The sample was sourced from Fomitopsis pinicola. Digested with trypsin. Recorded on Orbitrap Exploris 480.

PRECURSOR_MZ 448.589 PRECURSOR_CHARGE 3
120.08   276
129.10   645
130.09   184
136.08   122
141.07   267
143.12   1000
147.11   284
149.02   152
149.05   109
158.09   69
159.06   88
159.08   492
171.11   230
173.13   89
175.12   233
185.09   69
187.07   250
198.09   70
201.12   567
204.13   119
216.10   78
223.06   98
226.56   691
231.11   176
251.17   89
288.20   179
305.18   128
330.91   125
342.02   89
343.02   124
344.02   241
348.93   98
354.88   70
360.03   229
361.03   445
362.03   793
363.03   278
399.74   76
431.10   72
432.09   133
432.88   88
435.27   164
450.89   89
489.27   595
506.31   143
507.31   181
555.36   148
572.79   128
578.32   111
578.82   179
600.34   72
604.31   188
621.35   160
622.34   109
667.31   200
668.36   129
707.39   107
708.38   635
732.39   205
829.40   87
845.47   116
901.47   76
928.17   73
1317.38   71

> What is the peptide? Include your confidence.
AVQSLLKDPSTGK 0.99

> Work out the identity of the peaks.
* 129.10 = y(1)-H2O
* 130.09 = y(1)-NH3
* 143.12 = a(2)
* 147.11 = y(1)
* 171.11 = b(2)
* 204.13 = y(2)
* 305.18 = y(3)
* 489.27 = y(5)
* 578.32 = y(11)-H2O++
* 578.82 = y(11)-NH3++
* 604.31 = y(6)
* 732.39 = y(7)
* 845.47 = y(8)

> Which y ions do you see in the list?
y1, y2, y3, y5, y6, y7 and y8.

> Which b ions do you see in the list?
b2.